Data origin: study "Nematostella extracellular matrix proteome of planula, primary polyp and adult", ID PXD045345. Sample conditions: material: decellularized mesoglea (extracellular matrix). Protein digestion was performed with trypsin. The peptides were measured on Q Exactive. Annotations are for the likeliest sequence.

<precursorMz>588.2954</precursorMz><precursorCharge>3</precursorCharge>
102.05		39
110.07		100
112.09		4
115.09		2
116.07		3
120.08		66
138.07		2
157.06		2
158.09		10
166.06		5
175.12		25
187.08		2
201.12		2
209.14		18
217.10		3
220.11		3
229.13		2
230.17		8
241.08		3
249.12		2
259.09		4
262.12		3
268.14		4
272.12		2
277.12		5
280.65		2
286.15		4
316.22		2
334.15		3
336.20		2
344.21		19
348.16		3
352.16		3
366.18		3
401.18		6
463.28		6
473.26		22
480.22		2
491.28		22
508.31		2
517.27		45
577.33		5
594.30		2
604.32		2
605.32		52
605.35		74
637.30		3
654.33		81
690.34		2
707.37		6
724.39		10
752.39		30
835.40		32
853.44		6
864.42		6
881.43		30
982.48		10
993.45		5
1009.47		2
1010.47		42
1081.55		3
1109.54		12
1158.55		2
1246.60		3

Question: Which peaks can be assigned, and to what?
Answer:
  175.12 y(1) +R
  517.27 y(5)
  654.33 y(6) +H
  1158.55 y(10)
  344.21 b(1) +[+229.1629]-N
  491.28 b(2) +F
  605.32 b(3) +N
  752.39 b(4) +F
  881.43 b(5) +E
  1010.47 b(6) +E
  1109.54 b(7) +V
  1246.60 b(8) +H
  158.09 y(1)-NH3
  229.13 y(2)-NH3
  286.15 y(3)-NH3
  401.18 y(4)-NH3
  637.30 y(6)-NH3
  993.45 b(6)-NH3
  316.22 a(1)
  463.28 a(2)
  577.33 a(3)
  724.39 a(4)
  853.44 a(5)
  982.48 a(6)
  1081.55 a(7)
  241.08 EE-H2O internal
  249.12 FE-CO internal
  259.09 EE internal
  262.12 FN internal
  272.12 VDG internal
  277.12 FE internal
  336.20 VHV internal
  348.16 EVH-H2O internal
  352.16 HVD internal
  366.18 EVH internal
  102.05 immonium E
  110.07 immonium H
  112.09 immonium R-NH3
  120.08 immonium F
  230.17 whole tag

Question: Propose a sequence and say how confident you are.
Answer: [+229.1629]-NFNFEEVHVDGAR [very strong, 99%]

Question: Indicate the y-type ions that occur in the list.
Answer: y1, y5, y6 and y10.

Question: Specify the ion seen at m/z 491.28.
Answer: Ion b(2) is the peak at m/z 491.28: the first 2 residues (NF), charge 1+.

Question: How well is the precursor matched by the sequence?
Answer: From the calculated m/z, 588.2952, an error of +0.4 ppm follows.